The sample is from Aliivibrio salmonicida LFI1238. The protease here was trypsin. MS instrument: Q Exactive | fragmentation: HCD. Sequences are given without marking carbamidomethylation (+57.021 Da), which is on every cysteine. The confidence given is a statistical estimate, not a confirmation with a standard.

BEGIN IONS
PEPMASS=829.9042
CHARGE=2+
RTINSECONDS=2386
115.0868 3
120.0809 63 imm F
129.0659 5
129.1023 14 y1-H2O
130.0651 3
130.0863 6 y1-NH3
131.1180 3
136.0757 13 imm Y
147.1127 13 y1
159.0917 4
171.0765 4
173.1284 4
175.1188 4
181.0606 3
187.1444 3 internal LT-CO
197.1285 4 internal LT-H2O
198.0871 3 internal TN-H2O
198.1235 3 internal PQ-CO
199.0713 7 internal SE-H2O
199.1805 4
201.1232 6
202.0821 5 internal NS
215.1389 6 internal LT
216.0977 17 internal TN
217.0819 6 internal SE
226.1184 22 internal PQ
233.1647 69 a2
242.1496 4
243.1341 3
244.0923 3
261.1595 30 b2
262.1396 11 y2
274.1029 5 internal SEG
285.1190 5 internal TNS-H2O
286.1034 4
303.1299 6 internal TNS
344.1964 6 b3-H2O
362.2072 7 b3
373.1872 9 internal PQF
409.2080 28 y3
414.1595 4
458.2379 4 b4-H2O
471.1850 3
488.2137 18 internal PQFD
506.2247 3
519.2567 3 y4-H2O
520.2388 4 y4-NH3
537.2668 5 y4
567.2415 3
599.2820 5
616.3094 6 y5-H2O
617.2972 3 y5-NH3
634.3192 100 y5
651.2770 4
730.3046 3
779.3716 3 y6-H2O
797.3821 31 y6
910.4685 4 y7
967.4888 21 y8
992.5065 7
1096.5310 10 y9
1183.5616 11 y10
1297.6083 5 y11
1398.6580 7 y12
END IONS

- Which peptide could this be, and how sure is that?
  FLTNSEGLYPQFDK (0.99)

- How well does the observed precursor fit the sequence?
  The expected m/z is 829.9067, making the error -3.0 ppm.

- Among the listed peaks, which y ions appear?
  y1, y2, y3, y4, y5, y6, y7, y8, y9, y10, y11 and y12.

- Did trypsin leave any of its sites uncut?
  Zero.